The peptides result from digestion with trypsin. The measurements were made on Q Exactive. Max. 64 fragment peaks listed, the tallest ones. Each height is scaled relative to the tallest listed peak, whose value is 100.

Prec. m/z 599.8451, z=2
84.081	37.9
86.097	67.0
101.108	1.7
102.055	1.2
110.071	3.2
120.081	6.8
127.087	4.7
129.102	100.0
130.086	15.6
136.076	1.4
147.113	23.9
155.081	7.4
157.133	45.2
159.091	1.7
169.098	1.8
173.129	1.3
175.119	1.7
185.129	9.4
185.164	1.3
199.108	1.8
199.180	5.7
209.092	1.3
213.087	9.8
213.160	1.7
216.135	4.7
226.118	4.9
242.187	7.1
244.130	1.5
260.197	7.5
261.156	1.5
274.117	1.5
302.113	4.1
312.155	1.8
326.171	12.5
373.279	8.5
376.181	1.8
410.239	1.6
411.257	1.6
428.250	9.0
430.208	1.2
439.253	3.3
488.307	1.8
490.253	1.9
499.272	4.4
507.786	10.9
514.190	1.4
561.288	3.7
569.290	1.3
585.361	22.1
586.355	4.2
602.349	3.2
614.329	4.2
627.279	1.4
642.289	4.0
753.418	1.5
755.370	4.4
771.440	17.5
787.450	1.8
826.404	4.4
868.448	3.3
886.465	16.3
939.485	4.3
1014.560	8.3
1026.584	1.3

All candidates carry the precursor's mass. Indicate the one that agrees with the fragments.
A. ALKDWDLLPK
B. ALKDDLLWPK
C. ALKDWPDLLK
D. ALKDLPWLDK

Option C: ALKDWPDLLK.

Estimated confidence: very strong, 99%
What each peak is:
84.081 imm(K-NH3)
86.097 imm(L/I)
101.108 imm(K)
129.102 y1-H2O
130.086 y1-NH3
147.113 y1
157.133 a2
159.091 imm(W)
185.129 b2
213.087 int PD
216.135 int KD-CO
242.187 y2-H2O
244.130 int KD
260.197 y2
274.117 int DW-CO
302.113 int DW
326.171 int PDL
373.279 y3
410.239 b4-H2O
428.250 b4
430.208 int KDW
439.253 int PDLL
488.307 y4
499.272 y8-NH3(2+)
507.786 y8(2+)
514.190 int DWPD
585.361 y5
614.329 b5
771.440 y6
826.404 b7
868.448 y7-H2O
886.465 y7
939.485 b8
1014.560 y8